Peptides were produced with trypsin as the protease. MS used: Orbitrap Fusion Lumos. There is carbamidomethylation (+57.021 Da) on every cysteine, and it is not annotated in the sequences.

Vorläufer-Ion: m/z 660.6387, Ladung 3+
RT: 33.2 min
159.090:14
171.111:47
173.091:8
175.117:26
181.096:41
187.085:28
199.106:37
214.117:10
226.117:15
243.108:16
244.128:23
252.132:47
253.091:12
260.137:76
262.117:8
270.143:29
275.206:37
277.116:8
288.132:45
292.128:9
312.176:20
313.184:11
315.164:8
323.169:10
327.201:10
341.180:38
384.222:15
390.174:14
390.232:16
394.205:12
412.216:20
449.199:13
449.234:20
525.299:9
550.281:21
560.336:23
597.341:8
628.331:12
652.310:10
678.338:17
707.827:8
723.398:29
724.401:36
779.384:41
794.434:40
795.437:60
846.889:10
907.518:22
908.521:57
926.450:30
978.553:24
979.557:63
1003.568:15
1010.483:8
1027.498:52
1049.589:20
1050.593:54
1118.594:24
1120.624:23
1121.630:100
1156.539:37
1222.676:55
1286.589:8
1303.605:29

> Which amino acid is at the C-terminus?
Arginine (R)

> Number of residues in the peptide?
It has 15 residues.

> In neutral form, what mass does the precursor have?
Mass (neutral) 1978.894 Da, computed as (m/z − 1.00728) × 3.

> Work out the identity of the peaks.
{"175.117": "y1 +R", "312.176": "y2 +H", "449.234": "y3 +H", "550.281": "y4 +T", "678.338": "y5 +Q", "779.384": "y6 +T", "926.450": "y7 +F", "1027.498": "y8 +T", "1156.539": "y9 +E", "1303.605": "y10 +F", "652.310": "y10++", "846.889": "y13++ +FNQ", "288.132": "b2 +TW", "1286.589": "y10-NH3", "707.827": "y11-NH3++", "260.137": "a2", "390.174": "int FNQ", "159.090": "imm. W"}

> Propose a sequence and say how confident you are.
* TWFNQFETFTQTHHR (near certain)

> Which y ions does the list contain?
y1, y2, y3, y4, y5, y6, y7, y8, y9, y10 and y13.

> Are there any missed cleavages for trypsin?
None.

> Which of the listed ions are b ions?
b2.

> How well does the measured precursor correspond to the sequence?
m/z (calc) = 660.6431; error = -6.6 ppm.